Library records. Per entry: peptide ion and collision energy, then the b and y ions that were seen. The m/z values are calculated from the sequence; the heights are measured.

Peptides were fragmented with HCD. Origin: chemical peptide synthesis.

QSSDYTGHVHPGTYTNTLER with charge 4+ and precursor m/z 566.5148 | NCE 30
175.119 | 86 <y1>
216.098 | 100 <b2>
304.162 | 58 <y2>
417.246 | 55 <y3>
518.293 | 58 <y4>
561.613 | 16 <y15³⁺>
576.288 | 75 <y10²⁺>
632.336 | 74 <y5>
644.818 | 13 <y11²⁺>
654.310 | 16 <y17³⁺>
683.320 | 19 <y18³⁺>
733.384 | 67 <y6>
791.392 | 35 <y14²⁺>
896.447 | 21 <y7>
1054.516 | 18 <y9>

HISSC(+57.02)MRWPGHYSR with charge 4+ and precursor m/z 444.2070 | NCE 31
175.119 | 82 <y1>
251.150 | 45 <b2>
262.151 | 30 <y2>
281.640 | 38 <y4²⁺>
358.677 | 5 <y6²⁺>
425.214 | 100 <y3>
436.697 | 7 <b7²⁺>
450.538 | 5 <y10³⁺>
479.549 | 6 <y11³⁺>
508.559 | 16 <y12³⁺>
529.737 | 20 <b8²⁺>
562.273 | 21 <y4>
595.288 | 18 <y9²⁺>
606.774 | 39 <b10²⁺>
619.295 | 15 <y5>
675.303 | 43 <y10²⁺>
716.347 | 8 <y6>
718.819 | 30 <y11²⁺>
762.335 | 59 <y12²⁺>

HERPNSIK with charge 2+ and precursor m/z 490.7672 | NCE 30
147.113 | 100 <y1>
260.197 | 13 <y2>
267.109 | 21 <b2>
347.229 | 5 <y3>
361.172 | 78 <b6²⁺>
417.714 | 78 <b7²⁺>
423.210 | 15 <b3>
558.325 | 10 <y5>
634.306 | 5 <b5>
714.426 | 30 <y6>
721.338 | 38 <b6>
834.422 | 67 <b7>
843.468 | 50 <y7>

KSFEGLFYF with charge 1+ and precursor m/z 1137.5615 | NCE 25
166.086 | 1 <y1>
216.134 | 1 <b2>
329.150 | 2 <y2>
363.203 | 2 <b3>
476.218 | 2 <y3>
492.245 | 21 <b4>
549.267 | 9 <b5>
662.351 | 64 <b6>
775.366 | 5 <y6>
809.419 | 90 <b7>
922.435 | 5 <y7>
972.483 | 100 <b8>
1009.467 | 4 <y8>

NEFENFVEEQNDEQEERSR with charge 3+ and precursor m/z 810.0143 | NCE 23
175.119 | 4 <y1>
244.093 | 37 <b2>
391.161 | 18 <b3>
520.204 | 12 <b4>
581.758 | 6 <y9²⁺>
645.787 | 9 <y10²⁺>
710.308 | 14 <y11²⁺>
774.830 | 52 <y12²⁺>
824.364 | 71 <y13²⁺>
897.898 | 40 <y14²⁺>
933.438 | 4 <y7>
954.920 | 78 <y15²⁺>
1019.441 | 76 <y16²⁺>
1092.975 | 100 <y17²⁺>
1157.496 | 6 <y18²⁺>
1162.508 | 32 <y9>

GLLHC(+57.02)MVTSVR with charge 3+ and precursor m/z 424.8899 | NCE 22
171.113 | 5 <b2>
175.119 | 3 <y1>
181.113 | 1 <y3²⁺>
231.637 | 8 <y4²⁺>
274.187 | 4 <y2>
281.171 | 1 <y5²⁺>
284.197 | 1 <b3>
291.147 | 1 <b5²⁺>
346.692 | 1 <y6²⁺>
356.667 | 5 <b6²⁺>
361.219 | 23 <y3>
406.201 | 3 <b7²⁺>
421.256 | 1 <b4>
426.707 | 1 <y7²⁺>
456.725 | 4 <b8²⁺>
462.267 | 100 <y4>
495.236 | 11 <y8²⁺>
551.778 | 41 <y9²⁺>
561.336 | 15 <y5>
581.286 | 3 <b5>
608.320 | 1 <y10²⁺>
692.376 | 2 <y6>
712.327 | 25 <b6>
811.395 | 6 <b7>
852.407 | 10 <y7>
912.443 | 1 <b8>

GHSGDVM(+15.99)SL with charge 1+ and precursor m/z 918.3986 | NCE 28
195.088 | 23 <b2>
282.120 | 22 <b3>
366.169 | 14 <y3>
454.168 | 49 <b5>
553.237 | 100 <b6>
637.286 | 5 <y6>
700.272 | 55 <b7>
724.318 | 26 <y7>
787.304 | 24 <b8>
861.377 | 7 <y8>